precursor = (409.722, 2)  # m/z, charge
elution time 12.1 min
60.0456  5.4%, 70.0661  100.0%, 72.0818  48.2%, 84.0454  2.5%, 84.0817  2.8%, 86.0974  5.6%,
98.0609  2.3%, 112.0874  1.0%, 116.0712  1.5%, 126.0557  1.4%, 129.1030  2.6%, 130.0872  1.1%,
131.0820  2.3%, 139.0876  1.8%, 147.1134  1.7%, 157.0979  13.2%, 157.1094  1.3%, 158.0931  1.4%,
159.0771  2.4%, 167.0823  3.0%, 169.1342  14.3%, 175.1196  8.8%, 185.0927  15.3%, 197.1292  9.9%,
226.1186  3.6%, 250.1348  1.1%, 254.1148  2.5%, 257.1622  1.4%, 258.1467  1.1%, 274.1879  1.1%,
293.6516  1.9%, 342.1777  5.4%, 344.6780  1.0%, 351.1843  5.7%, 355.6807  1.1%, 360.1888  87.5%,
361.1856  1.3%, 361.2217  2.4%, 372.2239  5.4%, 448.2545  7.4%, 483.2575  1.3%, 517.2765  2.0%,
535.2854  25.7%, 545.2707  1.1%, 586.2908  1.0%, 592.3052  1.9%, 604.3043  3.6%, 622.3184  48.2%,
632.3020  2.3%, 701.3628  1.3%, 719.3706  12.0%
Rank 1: VPSSSSVR
Confidence: firm, 99%
Mods: none; Formula: C33H59N11O13; Monoisotopic mass: 817.4294 Da; Explained intensity: 87%; Observed mass: 817.429 Da; Order not shown by the fragments: none
Annotation: 175.12 -> y1 | 274.19 -> y2 | 361.22 -> y3 | 448.25 -> y4 | 535.29 -> y5 | 622.32 -> y6 | 719.37 -> y7 | 360.19 -> y7 2+ | 197.13 -> b2 | 157.11 -> y1-H2O | 158.09 -> y1-NH3 | 257.16 -> y2-NH3 | 517.28 -> y5-H2O | 604.30 -> y6-H2O | 701.36 -> y7-H2O | 351.18 -> y7-H2O 2+ | 169.13 -> a2 | 157.10 -> int. PS-CO | 167.08 -> int. PS-H2O | 185.09 -> int. PS | 60.05 -> imm S | 70.07 -> imm P | 72.08 -> imm V | 112.09 -> imm R-NH3

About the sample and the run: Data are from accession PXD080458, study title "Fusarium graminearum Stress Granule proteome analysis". Sample species: Fusarium graminearum. Proteolytic enzyme: trypsin. Mass spectrometer: Q Exactive.